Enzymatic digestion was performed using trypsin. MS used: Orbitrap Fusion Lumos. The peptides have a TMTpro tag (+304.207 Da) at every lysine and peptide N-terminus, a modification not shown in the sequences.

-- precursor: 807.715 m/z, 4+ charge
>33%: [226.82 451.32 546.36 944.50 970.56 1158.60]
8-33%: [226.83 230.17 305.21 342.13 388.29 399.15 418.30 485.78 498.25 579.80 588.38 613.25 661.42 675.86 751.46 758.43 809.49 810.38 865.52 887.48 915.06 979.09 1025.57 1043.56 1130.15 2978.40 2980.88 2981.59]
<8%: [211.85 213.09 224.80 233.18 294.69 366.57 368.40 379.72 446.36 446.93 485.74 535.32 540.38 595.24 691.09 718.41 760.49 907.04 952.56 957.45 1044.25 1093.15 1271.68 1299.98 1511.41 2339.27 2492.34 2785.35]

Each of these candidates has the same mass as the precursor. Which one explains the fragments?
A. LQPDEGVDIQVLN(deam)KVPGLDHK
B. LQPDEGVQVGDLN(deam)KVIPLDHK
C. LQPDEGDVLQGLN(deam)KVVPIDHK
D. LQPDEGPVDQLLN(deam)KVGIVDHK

LQPDEGVDIQVLN(deam)KVPGLDHK (A). b and y ions that find a matching peak: 19 for A, 10 for B, 12 for C and 8 for D.

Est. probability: 0.98
Assignments:
  213.09 internal PD
  294.69 y2^2
  305.21 whole tag
  342.13 internal PDE
  399.15 internal PDEG
  418.30 b1
  451.32 y1
  485.78 y6^2
  535.32 y7^2
  546.36 b2
  588.38 y2
  613.25 internal PDEGVD
  661.42 internal LN(deam)K
  751.46 y8^2
  758.43 b4
  760.49 internal VLN(deam)K
  865.52 y10^2
  887.48 b5
  915.06 y11^2
  944.50 b6
  952.56 y6-18
  970.56 y6
  979.09 y12^2
  1043.56 b7
  1093.15 y14^2
  1158.60 b8
  1271.68 b9